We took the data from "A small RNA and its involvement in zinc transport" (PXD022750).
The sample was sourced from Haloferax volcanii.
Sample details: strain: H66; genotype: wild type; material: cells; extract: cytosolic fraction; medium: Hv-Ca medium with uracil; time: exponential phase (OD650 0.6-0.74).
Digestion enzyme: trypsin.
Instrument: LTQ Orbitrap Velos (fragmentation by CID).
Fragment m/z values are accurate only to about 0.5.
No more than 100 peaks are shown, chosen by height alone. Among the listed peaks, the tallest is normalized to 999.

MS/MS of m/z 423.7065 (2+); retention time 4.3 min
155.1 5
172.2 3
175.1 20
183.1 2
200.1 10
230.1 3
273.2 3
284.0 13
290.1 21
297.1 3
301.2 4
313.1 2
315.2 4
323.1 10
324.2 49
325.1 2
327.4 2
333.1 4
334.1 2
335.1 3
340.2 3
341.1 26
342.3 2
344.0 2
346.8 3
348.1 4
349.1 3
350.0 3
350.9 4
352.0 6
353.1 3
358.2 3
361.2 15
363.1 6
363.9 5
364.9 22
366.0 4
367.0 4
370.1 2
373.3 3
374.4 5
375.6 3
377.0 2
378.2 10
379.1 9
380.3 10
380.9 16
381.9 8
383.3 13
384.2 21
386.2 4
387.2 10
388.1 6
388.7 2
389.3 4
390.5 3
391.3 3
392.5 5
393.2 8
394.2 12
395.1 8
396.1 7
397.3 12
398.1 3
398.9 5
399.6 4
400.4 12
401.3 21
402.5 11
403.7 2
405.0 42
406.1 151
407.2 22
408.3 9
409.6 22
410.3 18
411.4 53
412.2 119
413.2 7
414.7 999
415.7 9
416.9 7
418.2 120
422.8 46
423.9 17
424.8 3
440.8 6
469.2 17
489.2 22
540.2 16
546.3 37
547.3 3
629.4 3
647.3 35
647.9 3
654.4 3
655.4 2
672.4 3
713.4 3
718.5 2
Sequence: QATGAGADR
Est. probability: 99%
Close rivals: -
Mods: none | Molecular formula: C32H55N13O14 | Explained intensity: 63% | Cleavages seen: 6 of 8 | Measured neutral mass: 845.398 Da | Order not fixed by the main ion series: Q1-A2, G6-A7
Identified fragments:
175.1: y1
290.1: y2
324.2: y7²⁺
341.1: b4-NH3
412.2: b5-NH3
413.2: b5-NH3+i
414.7: precursor-H2O²⁺
418.2: y4
489.2: y5
546.3: y6
547.3: y6+i
647.3: y7